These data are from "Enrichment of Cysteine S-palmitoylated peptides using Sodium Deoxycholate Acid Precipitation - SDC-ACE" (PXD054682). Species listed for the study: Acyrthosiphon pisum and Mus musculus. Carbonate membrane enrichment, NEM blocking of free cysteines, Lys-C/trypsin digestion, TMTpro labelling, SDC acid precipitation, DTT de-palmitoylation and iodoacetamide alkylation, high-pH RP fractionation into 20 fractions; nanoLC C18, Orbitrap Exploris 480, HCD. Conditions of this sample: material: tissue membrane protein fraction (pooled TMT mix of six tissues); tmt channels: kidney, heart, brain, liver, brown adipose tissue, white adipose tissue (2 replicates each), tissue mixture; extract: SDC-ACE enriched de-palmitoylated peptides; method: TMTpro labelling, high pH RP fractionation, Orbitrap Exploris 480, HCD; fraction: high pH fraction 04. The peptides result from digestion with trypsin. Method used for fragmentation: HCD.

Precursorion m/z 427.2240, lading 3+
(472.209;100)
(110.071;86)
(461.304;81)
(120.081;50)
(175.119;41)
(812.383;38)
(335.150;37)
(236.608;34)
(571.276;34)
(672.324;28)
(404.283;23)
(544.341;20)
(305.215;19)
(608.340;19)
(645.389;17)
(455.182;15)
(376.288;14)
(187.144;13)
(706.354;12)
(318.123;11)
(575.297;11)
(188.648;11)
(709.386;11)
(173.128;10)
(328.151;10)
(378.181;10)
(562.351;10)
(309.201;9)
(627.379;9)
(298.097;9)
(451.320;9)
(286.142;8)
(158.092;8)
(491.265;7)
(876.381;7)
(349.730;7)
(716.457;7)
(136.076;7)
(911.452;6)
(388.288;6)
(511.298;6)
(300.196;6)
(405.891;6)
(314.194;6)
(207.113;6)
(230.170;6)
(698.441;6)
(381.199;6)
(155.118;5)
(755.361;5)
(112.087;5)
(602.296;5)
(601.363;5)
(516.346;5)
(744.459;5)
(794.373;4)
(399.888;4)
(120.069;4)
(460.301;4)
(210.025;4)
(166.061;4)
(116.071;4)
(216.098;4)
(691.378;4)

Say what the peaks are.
{"imm(H)": 110.071, "imm(R-NH3)": 112.087, "y1-NH3": 158.092, "y1": 175.119, "y3²⁺": 236.608, "y4²⁺": 286.142, "HC(cam) internal": 298.097, "tag ion": 305.215, "y2-NH3": 318.123, "y5-NH3²⁺": 328.151, "y2": 335.150, "a1": 376.288, "b1": 404.283, "parent-CH4SO³⁺": 405.891, "y3-NH3": 455.182, "b2": 461.304, "y3": 472.209, "b3-CH4SO": 544.341, "y4": 571.276, "b3": 608.340, "b4-CH4SO": 645.389, "y5": 672.324, "b4-H2O": 691.378, "b4": 709.386, "b5-CH4SO": 744.459, "y6-CH4SO": 755.361, "y7-CH4SO": 812.383, "y7": 876.381}

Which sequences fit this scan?
(tmtpro)-VGM(ox)TVHC(cam)R (prob. 99%)

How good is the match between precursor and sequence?
We calculate m/z 427.2239, so the error is +0.3 ppm.

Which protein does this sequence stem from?
Transcription elongation factor SPT6 (Supt6h, Q62383, Mus musculus), residues 1259 to 1266 (other genes whose proteins hold it: 1).

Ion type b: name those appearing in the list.
b1, b2, b3 and b4.